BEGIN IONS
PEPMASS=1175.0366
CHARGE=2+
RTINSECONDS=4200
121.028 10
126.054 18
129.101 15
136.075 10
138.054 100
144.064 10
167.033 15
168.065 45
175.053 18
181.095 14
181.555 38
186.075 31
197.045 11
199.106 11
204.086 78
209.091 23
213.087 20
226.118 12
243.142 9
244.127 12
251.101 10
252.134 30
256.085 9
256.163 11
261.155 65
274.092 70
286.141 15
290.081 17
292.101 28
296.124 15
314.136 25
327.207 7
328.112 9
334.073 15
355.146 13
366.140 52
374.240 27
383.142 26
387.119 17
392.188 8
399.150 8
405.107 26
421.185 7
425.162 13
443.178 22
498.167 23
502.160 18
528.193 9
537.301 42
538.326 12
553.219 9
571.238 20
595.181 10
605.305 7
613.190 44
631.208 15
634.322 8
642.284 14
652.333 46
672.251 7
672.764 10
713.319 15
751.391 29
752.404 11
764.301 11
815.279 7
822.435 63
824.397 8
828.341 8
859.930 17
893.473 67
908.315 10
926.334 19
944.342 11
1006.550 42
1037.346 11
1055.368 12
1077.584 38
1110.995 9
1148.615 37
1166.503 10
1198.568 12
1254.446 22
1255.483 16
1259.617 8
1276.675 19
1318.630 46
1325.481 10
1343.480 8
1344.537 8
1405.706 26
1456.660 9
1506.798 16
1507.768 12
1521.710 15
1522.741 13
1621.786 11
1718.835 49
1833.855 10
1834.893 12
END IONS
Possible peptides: {"EPACDDPDTEQAALAAVDYINK": "99%"}
Chemical formula: C99H153N25O39S; Calculated mass: 2348.0478 Da; Matched intensity: 51%; Cleavages seen: 16 of 21; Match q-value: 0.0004; Precursor neutral mass: 2348.059 Da; Order taken from the database: E1-D5, N21-K22
Fragment assignments: 129.101 y1-H2O | 136.075 Y immonium | 175.053 int. AC | 199.106 a2 | 209.091 b2-H2O | 213.087 int. DP | 243.142 y2-H2O | 244.127 y2-NH3 | 256.163 int. AAL | 261.155 y2 | 290.081 int. ACD | 296.124 int. PDT-H2O | 314.136 int. PDT | 328.112 int. DDP | 374.240 y3 | 383.142 b4-H2O | 405.107 int. ACDD | 443.178 int. PDTE | 498.167 b5-H2O | 502.160 int. PACDD | 537.301 y4 | 613.190 b6-H2O | 631.208 b6 | 634.322 y5-H2O | 652.333 y5 | 751.391 y6 | 822.435 y7 | 859.930 y16++ | 893.473 y8 | 926.334 b9-H2O | 944.342 b9 | 1006.550 y9 | 1055.368 b10-H2O | 1077.584 y10 | 1148.615 y11 | 1166.503 prec-NH3++ | 1254.446 b12-H2O | 1276.675 y12 | 1325.481 b13-H2O | 1343.480 b13 | 1405.706 y13 | 1506.798 y14 | 1621.786 y15 | 1718.835 y16 | 1833.855 y17

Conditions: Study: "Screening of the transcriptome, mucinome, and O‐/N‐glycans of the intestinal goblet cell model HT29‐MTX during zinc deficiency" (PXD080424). The sample was obtained from Homo sapiens. Proteins were proteolysed with trypsin. MS/MS on Orbitrap Eclipse, fragmentation by HCD.